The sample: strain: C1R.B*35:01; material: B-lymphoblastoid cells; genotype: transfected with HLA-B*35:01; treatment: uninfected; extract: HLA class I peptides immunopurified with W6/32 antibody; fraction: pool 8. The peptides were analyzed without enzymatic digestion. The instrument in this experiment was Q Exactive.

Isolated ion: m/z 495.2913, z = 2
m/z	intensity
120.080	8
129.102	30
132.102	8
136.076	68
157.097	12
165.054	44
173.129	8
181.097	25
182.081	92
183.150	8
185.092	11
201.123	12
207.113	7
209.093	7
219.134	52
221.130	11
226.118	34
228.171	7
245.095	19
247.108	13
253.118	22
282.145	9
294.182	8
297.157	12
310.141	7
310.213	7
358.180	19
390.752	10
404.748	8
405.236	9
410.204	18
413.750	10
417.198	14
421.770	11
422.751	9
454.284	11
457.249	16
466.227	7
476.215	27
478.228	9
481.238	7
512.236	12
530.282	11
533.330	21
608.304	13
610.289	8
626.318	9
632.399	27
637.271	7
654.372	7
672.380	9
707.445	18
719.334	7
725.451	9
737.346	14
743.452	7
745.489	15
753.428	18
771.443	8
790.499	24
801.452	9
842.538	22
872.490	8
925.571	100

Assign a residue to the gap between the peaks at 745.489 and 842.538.
A gap of 97.049 fits proline (P), residue mass 97.053.

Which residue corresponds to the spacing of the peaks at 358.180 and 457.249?
The spacing comes out at 99.069. That corresponds to valine (V), residue mass 99.068.

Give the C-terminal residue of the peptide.
That is valine (V).

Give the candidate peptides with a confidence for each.
M(+15.99)PLVKSVTV 99%

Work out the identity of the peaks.
219.13 (y2), 632.40 (y6), 181.10 (b2-CH4SO), 842.54 (y8), 533.33 (y5), 245.10 (b2), 358.18 (b3), 707.45 (b7-CH4SO), 753.43 (b7-H2O), 457.25 (b4), 745.49 (y7), 201.12 (y2-H2O), 421.77 (y8²⁺), 672.38 (b6), 405.24 (y4), 872.49 (b8), 771.44 (b7), 294.18 (b3-CH4SO), 310.21 (int PLV), 743.45 (a7), 654.37 (b6-H2O)

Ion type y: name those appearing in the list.
y2, y4, y5, y6, y7 and y8.

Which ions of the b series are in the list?
b2, b3, b4, b6, b7 and b8.

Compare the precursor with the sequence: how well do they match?
Since the calculated m/z is 495.2886, the error works out to +5.4 ppm.

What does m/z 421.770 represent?
The annotation at m/z 421.770 is y8²⁺, which stands for the last 8 residues (PLVKSVTV), charge 2+.